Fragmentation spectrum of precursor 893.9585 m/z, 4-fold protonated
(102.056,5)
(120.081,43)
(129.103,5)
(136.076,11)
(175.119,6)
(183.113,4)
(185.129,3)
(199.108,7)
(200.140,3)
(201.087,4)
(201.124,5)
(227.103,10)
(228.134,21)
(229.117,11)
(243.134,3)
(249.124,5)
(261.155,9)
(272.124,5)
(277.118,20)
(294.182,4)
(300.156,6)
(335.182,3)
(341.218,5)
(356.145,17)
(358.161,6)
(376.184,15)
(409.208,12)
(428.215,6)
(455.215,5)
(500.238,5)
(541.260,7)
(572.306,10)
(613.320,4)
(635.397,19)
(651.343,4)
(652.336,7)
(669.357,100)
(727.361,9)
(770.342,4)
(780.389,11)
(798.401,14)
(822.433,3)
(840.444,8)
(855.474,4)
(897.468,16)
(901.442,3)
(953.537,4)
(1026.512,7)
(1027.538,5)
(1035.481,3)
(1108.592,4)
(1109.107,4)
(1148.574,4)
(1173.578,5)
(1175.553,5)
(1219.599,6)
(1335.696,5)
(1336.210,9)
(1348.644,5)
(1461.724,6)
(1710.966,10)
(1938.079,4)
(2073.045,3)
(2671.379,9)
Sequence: GGIIDEAALLEALENGHVAGAALDVFEVEPPVDNK
Probability: 90%
Modified residues: none
Formula: C158H250N40O54
Precursor mass error: +0.1 ppm
Explained intensity: 72%
Cleavages seen: 14 of 34
Source protein: D-3-phosphoglycerate dehydrogenase (serA, P35136)
Species: Bacillus subtilis
Ion assignments: y2 (261.155), y3 (376.184), y5 (572.306), y6 (669.357), y6++ (335.182), y7 (798.401), y8 (897.468), y9 (1026.512), y10 (1173.578), b3 (228.134), b4 (341.218), b8 (727.361), b9 (840.444), b10 (953.537), b22 (2073.045), y1-H2O (129.103), y6-H2O (651.343), y6-NH3 (652.336), y7-H2O (780.389), b9-H2O (822.433), a3 (200.140), int AL (185.129), int EP-CO (199.108), int EA (201.087), int ID-CO (201.124), int EP (227.103), int ID (229.117), int LE (243.134), int FE-CO (249.124), int EAA (272.124), int FE (277.118), int PPV (294.182), int ALD (300.156), int IDE (358.161), int PPVD (409.208), int ALEN (428.215), int EVEP (455.215), imm. E (102.056), imm. F (120.081)

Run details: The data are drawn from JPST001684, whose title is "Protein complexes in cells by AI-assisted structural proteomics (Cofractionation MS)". Sample from Bacillus subtilis subsp. subtilis str. 168. The sample: strain: 168. Protease used: trypsin. These spectra were measured on Q Exactive.